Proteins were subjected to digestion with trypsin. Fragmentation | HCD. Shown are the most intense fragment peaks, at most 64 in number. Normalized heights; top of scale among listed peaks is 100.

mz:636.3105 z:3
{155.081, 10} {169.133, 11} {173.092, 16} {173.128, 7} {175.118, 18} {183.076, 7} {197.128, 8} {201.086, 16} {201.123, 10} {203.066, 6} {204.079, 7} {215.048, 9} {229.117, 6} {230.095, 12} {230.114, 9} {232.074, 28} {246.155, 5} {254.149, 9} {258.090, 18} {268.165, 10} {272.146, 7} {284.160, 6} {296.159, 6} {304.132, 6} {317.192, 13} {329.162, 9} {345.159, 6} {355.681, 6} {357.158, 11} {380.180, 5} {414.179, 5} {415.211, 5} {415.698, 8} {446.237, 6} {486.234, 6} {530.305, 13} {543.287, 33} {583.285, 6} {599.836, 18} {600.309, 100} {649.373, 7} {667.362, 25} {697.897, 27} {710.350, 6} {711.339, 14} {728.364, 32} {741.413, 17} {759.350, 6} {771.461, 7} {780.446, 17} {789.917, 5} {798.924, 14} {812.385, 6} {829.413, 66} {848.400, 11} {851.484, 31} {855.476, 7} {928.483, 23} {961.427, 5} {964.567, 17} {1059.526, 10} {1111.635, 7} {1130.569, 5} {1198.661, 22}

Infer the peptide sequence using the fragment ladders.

Precursor at m/z 636.3105 and 3+, hence neutral mass 1905.910 Da.

y series from the C-terminal end, starting value H2O + H+ (19.018):
y1 175.118: +156.100 = R
y2 246.155: +71.037 = A
y3 317.192: +71.037 = A
y4 446.237: +129.045 = E
y5 543.287: +97.050 = P
y6 600.309: +57.022 = G
y7 728.364: +128.055 = Q
y8 829.413: +101.049 = T
y9 928.483: +99.070 = V
y10 1059.526: +131.043 = M
y11 1130.569: +71.043 = A
From: last y ion; to: whole peptide (MH+); difference: 776.35 = an unassigned stretch

b ladder from the N-terminus, baseline proton = 1.007:
b2 232.074: +231.067 = a mass that would fit A + C(+57.02)
b3 345.159: +113.085 = L/I
b ion 848.400: +503.241 = an unassigned stretch

Given the precursor mass, the b ion at 345.159 and the y ion at 1130.569 break bonds that are 432.20 apart: an unassigned stretch

That gives <231.067>L<432.20>AMVTQGPEAAR; these steps do not settle the rest. Read L as L or I.

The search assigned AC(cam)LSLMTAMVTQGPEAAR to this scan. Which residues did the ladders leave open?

- AC(cam): calculated 231.068, observed 231.067
- SLMT: calculated 432.204, observed 432.20
The peptide's calculated mass is 1905.911 Da.

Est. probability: 0.99
What each peak is:
int. GP 155.081
int. TA 173.092
int. LS-CO 173.128
y1 175.118
int. EA-H2O 183.076
int. EA 201.086
int. LS 201.123
a2 204.079
int. TQ 230.114
b2 232.074
y2 246.155
y5^2 272.146
int. MTA 304.132
y3 317.192
b3 345.159
y7-H2O^2 355.681
b4-H2O 414.179
y8^2 415.211
y4 446.237
y5 543.287
y6-NH3 583.285
y6 600.309
y7-H2O 710.350
y7-NH3 711.339
y7 728.364
b7-H2O 759.350
y8-NH3 812.385
y8 829.413
b8 848.400
y9 928.483
b9-H2O 961.427
y10 1059.526
y11 1130.569